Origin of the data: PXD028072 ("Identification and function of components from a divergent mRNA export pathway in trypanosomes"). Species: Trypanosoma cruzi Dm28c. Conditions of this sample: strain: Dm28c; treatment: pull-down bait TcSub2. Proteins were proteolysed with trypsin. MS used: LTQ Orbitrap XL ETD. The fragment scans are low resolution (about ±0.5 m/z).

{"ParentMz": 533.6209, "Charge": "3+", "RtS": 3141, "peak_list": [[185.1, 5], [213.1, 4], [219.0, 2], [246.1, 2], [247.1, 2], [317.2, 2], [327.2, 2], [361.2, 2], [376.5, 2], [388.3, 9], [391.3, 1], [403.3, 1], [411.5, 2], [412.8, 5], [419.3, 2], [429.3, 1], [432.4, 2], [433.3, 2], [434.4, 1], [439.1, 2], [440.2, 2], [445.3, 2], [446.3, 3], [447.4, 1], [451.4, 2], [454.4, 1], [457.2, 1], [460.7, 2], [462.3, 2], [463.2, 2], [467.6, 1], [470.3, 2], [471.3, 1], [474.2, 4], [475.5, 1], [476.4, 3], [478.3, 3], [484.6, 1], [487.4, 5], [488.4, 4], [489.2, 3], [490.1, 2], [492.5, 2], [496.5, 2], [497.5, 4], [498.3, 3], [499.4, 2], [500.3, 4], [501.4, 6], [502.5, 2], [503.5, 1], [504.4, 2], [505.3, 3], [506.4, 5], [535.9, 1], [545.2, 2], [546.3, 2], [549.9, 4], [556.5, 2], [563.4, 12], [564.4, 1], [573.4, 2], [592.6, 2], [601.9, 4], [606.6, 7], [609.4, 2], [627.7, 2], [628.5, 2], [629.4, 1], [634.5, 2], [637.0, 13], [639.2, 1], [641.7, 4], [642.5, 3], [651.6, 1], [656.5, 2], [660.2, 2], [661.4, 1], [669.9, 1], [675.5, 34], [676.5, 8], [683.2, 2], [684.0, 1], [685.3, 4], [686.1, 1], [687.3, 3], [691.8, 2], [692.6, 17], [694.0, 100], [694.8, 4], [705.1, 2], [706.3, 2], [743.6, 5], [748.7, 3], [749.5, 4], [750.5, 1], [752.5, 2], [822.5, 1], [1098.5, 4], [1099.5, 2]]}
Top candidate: LVNFVAMHDAIAAAR - confident
Elemental formula: C71H115N21O19S; Intensity explained: 45%; From protein: Symplekin C-terminal domain-containing protein (TCDM_10532, V5B755); Protein positions: 16-30; Species: Trypanosoma cruzi; Order not shown by the fragments: V5-A6, D9-A10, I11-A12, A13-R15
Peak annotations:
ion	m/z
a2	185.1
b2	213.1
y3	317.2
b3	327.2
y4 or b7++	388.3
y8++	412.8
a4	446.3
b4	474.2
y9++	478.3
y5	501.4
y5 13C	502.5
b10++	549.9
y11++	563.4
y12++	637.0
y7	687.3
y13++	694.0
y14++	743.6
b10	1098.5
b10 13C	1099.5